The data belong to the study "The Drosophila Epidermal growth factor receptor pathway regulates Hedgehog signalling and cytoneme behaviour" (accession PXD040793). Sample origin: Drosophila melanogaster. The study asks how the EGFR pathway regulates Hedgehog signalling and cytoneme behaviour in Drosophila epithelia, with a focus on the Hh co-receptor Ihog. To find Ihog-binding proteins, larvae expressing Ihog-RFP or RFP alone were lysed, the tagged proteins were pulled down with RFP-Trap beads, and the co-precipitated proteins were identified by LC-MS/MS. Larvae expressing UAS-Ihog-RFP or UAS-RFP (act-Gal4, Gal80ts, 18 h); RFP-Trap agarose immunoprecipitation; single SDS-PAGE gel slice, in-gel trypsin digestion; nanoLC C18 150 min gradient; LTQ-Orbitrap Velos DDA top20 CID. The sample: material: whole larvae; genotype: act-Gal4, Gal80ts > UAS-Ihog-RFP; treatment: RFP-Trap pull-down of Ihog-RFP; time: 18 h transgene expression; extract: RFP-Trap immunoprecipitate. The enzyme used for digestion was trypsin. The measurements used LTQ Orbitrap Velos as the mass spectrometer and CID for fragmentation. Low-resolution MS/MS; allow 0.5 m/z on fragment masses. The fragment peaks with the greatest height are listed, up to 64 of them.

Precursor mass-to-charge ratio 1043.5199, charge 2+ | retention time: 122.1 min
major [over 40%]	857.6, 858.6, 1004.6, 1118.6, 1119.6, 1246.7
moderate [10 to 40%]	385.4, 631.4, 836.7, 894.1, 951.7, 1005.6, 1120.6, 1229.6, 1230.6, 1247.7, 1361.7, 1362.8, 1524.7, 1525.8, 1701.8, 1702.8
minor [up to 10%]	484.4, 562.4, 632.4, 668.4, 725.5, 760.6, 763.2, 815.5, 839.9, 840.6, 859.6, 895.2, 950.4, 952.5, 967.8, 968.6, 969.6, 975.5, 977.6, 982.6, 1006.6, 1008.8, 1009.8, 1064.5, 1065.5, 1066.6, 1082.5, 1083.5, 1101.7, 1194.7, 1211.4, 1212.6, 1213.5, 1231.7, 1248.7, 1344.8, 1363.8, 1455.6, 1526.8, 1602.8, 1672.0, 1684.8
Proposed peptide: ALDDFYDKNFPEFVPLR (prob. 99%)
Precursor mass error: +2.2 ppm
Explained intensity: 87%
Bond coverage: 13 of 16
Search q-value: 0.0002
Protein: V-type proton ATPase catalytic subunit A isoform 2 (Vha68-2, Q27331)
Location: 457-473
Taxon: Drosophila melanogaster
Order taken from the database: A1-L2, P15-R17
Ion assignments: {"385.4": "y3", "484.4": "y4", "562.4": "b5", "631.4": "y5", "632.4": "y5 isotope", "760.6": "y6", "836.7": "y13^2+", "840.6": "y7-NH3 or b7", "857.6": "y7", "858.6": "y7 isotope", "894.1": "y14^2+", "950.4": "b8-H2O", "951.7": "y15^2+", "968.6": "b8", "969.6": "b8 isotope", "1004.6": "y8", "1005.6": "y8 isotope", "1064.5": "b9-H2O", "1065.5": "b9-NH3", "1066.6": "b9-NH3 isotope", "1082.5": "b9", "1083.5": "b9 isotope", "1101.7": "y9-NH3", "1118.6": "y9", "1119.6": "y9 isotope", "1212.6": "b10-NH3", "1213.5": "b10-NH3 isotope", "1229.6": "b10", "1230.6": "b10 isotope", "1246.7": "y10", "1247.7": "y10 isotope", "1344.8": "y11-NH3", "1361.7": "y11", "1362.8": "y11 isotope", "1455.6": "b12", "1524.7": "y12", "1525.8": "y12 isotope", "1602.8": "b13", "1672.0": "y13", "1684.8": "b14-NH3", "1701.8": "b14", "1702.8": "b14 isotope"}